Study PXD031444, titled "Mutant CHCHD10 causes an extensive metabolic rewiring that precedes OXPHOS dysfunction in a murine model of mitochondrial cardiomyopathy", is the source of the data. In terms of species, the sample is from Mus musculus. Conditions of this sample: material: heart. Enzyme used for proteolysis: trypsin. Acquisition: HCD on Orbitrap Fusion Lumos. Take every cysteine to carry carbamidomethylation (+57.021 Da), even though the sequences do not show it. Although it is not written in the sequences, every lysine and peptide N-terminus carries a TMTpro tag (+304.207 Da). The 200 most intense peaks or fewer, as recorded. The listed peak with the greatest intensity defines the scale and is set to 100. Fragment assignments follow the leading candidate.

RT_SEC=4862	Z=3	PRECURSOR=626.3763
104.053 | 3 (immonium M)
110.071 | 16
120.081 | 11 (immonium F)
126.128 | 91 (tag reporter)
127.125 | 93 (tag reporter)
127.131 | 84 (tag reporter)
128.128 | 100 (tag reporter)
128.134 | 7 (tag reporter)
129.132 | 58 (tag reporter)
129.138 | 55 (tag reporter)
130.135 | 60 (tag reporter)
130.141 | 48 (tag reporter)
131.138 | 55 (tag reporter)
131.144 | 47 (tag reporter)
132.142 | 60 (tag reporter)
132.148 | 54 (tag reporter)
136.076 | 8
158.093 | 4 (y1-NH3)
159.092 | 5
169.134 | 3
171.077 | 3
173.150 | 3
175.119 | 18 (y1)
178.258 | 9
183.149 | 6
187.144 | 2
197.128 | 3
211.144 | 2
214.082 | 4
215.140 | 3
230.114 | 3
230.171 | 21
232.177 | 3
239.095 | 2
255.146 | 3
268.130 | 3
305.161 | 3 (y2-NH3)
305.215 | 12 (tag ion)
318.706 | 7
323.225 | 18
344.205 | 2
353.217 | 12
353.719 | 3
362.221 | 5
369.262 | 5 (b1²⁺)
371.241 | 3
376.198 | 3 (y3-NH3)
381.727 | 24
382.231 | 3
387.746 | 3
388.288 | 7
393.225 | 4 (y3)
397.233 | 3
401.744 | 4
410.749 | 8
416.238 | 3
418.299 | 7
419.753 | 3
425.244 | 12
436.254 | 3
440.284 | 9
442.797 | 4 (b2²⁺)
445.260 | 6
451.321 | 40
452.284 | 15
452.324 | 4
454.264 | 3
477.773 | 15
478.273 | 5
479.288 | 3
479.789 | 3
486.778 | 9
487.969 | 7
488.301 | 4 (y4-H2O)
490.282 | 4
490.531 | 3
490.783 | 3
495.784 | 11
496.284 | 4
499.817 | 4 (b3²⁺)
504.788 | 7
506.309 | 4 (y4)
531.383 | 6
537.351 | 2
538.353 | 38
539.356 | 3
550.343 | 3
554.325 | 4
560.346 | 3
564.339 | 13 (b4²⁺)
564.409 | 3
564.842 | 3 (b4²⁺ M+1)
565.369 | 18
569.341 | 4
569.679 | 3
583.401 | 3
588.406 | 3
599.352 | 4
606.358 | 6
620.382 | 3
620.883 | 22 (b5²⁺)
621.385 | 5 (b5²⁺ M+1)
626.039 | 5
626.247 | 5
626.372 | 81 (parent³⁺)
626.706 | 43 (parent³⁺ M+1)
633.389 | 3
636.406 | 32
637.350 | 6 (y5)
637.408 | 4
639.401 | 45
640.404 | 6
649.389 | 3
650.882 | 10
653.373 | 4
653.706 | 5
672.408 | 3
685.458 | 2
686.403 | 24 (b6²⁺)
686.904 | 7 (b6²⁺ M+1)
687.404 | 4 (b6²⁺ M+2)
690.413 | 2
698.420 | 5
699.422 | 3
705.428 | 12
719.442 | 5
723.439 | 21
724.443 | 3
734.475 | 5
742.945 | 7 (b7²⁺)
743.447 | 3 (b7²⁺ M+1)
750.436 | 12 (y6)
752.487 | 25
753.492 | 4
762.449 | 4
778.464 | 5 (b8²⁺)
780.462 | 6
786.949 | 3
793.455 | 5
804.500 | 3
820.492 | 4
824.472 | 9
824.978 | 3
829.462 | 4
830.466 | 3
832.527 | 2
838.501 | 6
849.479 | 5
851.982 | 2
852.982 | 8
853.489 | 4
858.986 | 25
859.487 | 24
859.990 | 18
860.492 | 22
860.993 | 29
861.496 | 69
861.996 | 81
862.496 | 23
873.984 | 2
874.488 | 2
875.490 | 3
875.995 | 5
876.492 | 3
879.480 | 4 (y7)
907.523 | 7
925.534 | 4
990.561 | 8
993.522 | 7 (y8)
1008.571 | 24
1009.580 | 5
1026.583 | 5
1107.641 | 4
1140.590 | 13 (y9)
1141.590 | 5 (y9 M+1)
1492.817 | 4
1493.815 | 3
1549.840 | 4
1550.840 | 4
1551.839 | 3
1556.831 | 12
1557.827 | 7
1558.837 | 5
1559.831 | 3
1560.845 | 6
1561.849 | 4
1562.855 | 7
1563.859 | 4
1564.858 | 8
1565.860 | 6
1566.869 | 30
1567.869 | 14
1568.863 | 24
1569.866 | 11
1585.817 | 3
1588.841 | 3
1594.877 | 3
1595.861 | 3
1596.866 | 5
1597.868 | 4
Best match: KFNELMIAFR - 90%
Modified residues: only the fixed ones | Calculated monoisotopic mass: 1876.0890 Da | Precursor mass error: +9.6 ppm | Backbone bonds with an ion: 9 of 9 | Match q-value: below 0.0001 | Protein: NADPH-dependent 3-demethoxyubiquinone 3-hydroxylase, mitochondrial (Coq7, P97478) | Species: Mus musculus | Observed mass: 1876.107 Da